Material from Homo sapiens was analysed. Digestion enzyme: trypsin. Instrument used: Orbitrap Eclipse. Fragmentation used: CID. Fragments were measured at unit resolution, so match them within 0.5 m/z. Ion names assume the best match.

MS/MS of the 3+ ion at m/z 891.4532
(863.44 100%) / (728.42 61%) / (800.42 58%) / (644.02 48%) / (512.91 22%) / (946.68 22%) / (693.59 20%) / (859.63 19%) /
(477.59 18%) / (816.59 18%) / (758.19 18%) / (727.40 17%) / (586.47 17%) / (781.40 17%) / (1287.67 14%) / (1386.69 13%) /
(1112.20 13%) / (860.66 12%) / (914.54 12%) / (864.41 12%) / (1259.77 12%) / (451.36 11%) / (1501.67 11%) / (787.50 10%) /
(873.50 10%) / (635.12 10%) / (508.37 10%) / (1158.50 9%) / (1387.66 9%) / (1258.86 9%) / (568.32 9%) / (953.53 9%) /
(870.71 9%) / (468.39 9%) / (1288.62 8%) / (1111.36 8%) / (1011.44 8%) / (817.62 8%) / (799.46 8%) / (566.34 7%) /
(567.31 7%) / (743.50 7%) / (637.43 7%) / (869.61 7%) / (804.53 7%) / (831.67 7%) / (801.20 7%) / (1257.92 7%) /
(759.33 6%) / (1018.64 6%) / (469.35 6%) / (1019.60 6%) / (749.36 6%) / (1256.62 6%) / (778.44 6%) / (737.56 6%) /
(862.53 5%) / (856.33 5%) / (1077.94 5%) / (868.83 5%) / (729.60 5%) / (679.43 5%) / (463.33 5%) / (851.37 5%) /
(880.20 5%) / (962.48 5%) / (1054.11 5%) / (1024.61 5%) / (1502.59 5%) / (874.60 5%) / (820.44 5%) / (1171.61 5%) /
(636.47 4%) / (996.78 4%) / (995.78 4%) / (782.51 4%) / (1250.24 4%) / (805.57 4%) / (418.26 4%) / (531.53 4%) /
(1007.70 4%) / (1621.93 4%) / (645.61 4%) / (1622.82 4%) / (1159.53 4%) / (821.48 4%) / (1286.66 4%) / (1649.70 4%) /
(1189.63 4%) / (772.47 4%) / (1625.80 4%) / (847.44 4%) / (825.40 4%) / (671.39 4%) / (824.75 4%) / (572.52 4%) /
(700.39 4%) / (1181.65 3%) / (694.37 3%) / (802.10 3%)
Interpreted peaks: y1 at 451.36 | y2 at 566.34 | y4 at 781.40 | y6 at 1011.44 | y7 at 1158.50 | y8 at 1287.67 | y9 at 1386.69 | y10 at 1501.67 | b1 at 418.26 | b2 at 531.53 | b5 at 816.59 | b6 at 953.53 | b6 2+ at 477.59 | b7 at 1024.61 | b7 2+ at 512.91 | b8 at 1171.61 | b8 2+ at 586.47 | b9 at 1286.66 | b9 2+ at 644.02 | b10 2+ at 693.59 | b11 2+ at 758.19 | b14 2+ at 946.68 | b16 2+ at 1054.11 | b5-NH3 at 799.46 | y4 13C at 782.51 | b5 13C at 817.62 | y7 13C at 1159.53 | y8 13C at 1288.62 | y9 13C at 1387.66 | y10 13C at 1502.59
Peptide: (+304.21)-ILNNGHAFN(+0.98)VEFDDSQDK(+304.21) (95%)
Mods: a TMTpro tag on the N-terminus, deamidation on N9 and a TMTpro tag on K18 | Calculated mass: 2671.3375 Da | Intensity explained: 35% | Bonds covered: 13 of 17 | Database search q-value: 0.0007 | From protein: Carbonic anhydrase 2 (CA2, P00918) | Protein positions: 59-76 | Species: Homo sapiens | Observed mass: 2671.338 Da | Residues whose order the peaks leave open: N3-G5, S15-Q16